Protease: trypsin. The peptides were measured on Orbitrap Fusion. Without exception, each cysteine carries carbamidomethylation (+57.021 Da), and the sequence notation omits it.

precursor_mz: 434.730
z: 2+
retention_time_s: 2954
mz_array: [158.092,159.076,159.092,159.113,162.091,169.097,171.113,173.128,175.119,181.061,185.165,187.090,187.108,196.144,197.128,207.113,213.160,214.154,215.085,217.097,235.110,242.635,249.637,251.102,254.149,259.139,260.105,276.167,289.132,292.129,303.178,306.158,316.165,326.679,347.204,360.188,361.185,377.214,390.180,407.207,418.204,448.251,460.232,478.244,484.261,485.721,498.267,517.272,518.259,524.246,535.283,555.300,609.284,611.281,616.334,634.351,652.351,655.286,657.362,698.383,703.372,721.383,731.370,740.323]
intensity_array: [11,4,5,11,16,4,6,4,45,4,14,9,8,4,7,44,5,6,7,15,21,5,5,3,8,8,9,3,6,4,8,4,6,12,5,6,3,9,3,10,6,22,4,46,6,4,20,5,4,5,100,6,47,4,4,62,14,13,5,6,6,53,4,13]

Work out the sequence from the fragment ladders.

The precursor, m/z 434.730 with charge state 2+, has neutral mass 867.445 Da.

With water plus a proton (19.018) as the starting point, the y ladder from the C-terminus reads:
y1 175.119: +156.101 = R
y2 276.167: +101.048 = T
y3 377.214: +101.047 = T
y4 448.251: +71.037 = A
y5 535.283: +87.032 = S
y6 634.351: +99.068 = V
y7 721.383: +87.032 = S
Last y ion to MH+: 147.07 = F

The match is FSVSATTR (calculated mass 867.445 Da).

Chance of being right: 99%
Peaks accounted for:
y1 +R: 175.119
y2 +T: 276.167
y3 +T: 377.214
y4 +A: 448.251
y5 +S: 535.283
y6 +V: 634.351
y7 +S: 721.383
b2 +FS: 235.110
y1-NH3: 158.092
y2-NH3: 259.139
y3-NH3: 360.188
y5-H2O: 517.272
y5-NH3: 518.259
y7-H2O: 703.372
b2-H2O: 217.097
b3-H2O: 316.165
a2: 207.113
SA internal: 159.076
SV-CO internal: 159.113
SV-H2O internal: 169.097
SV internal: 187.108
Probable co-eluting peptide: EDYQLPAHTAR/3 at m/z 434.21, with y3 347.204, y4 484.261, y5 555.300, y6 652.351